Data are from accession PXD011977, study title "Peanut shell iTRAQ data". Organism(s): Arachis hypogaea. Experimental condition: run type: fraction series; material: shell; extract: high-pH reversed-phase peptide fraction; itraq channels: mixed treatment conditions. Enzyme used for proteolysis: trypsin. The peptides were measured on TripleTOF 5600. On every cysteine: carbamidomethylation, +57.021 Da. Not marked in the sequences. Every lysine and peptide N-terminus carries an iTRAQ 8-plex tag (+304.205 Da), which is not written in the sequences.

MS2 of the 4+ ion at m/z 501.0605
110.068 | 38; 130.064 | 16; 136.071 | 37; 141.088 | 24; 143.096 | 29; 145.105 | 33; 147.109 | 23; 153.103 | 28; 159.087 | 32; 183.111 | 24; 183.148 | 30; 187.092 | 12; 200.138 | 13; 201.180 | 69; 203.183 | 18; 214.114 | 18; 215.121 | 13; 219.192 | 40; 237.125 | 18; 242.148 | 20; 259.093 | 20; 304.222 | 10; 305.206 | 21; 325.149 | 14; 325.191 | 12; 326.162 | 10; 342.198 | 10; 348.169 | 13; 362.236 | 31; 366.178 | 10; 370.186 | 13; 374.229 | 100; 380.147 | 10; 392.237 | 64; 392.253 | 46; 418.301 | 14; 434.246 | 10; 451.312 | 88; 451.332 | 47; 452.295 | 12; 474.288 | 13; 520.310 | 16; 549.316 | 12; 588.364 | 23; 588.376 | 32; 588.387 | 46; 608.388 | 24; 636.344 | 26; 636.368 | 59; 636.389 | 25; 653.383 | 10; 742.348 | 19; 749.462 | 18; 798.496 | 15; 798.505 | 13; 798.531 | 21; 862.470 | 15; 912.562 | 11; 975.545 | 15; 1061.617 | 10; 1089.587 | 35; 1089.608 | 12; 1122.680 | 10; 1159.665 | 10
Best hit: SPFLLQVNPIHK
Posterior probability: 99%
Also possible: nothing close
Formula: C80[13C]14H153N23[15N]2O22; Calculated monoisotopic mass: 2000.2032 Da; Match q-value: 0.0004; Protein match: Glutathione S-transferase (Ahy_B08g091648, A0A444Y2L1); Position in protein: 42-53; Residues whose order the peaks leave open: P2-F3, L5-V7, P9-I10
Fragment ions:
392.237	b1
451.312	y1
588.376	y2
636.368	b3
749.462	b4
798.505	y4
912.562	y5
1122.680	y7-17